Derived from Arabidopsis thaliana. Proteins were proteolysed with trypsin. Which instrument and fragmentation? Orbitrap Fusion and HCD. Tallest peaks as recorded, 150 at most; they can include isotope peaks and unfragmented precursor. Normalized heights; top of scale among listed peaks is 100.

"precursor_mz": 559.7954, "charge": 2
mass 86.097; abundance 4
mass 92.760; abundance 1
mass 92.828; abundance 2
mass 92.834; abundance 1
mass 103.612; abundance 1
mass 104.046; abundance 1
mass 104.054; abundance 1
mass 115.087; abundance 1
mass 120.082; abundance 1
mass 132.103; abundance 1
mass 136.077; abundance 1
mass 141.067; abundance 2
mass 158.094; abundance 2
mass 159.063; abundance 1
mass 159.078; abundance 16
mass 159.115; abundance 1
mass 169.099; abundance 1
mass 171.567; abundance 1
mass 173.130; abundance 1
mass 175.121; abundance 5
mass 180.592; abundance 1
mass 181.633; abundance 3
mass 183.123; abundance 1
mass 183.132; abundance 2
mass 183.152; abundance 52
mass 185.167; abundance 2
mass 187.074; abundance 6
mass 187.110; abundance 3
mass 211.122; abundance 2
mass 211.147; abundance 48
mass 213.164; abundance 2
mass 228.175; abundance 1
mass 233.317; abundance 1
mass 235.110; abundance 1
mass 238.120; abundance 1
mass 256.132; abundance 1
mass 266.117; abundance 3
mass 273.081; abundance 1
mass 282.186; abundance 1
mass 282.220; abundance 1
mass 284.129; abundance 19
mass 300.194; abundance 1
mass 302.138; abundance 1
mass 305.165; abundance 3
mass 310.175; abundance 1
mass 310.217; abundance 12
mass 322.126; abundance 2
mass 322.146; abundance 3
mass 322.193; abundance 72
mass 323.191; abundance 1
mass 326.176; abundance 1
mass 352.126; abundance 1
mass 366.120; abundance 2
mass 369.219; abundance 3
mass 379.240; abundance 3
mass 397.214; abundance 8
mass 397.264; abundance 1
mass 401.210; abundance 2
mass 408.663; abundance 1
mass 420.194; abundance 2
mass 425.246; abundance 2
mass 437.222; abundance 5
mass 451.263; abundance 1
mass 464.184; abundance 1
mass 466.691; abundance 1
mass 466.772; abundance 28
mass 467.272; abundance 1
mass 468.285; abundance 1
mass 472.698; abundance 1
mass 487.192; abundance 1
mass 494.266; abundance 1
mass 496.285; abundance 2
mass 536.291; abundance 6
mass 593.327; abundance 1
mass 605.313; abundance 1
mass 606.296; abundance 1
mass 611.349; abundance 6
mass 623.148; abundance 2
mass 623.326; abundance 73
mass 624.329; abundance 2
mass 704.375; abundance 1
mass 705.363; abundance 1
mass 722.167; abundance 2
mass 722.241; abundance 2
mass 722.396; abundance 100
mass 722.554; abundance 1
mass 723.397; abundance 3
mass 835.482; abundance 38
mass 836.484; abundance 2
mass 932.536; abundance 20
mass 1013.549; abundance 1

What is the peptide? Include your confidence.
1. DAPLVSVDFR (near certain)

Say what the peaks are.
175.121  y1
322.193  y2
437.222  y3
536.291  y4
623.326  y5
722.396  y6
835.482  y7
932.536  y8
466.772  y8^2+
187.074  b2
284.129  b3
397.214  b4
496.285  b5
158.094  y1-17
305.165  y2-17
420.194  y3-17
605.313  y5-18
606.296  y5-17
705.363  y6-17
266.117  b3-18
159.078  a2
256.132  a3
369.219  a4
159.115  int. VS-28
169.099  int. AP
183.152  int. PL-28
185.167  int. LV-28
187.110  int. VS
211.147  int. PL
213.164  int. LV
282.186  int. APL
300.194  int. LVS
302.138  int. SVD
310.217  int. PLV
401.210  int. VSVD
611.349  int. PLVSVD
86.097  imm(L/I)
120.082  imm(F)
467.272  y8^2+ 13C
624.329  y5 13C
723.397  y6 13C
836.484  y7 13C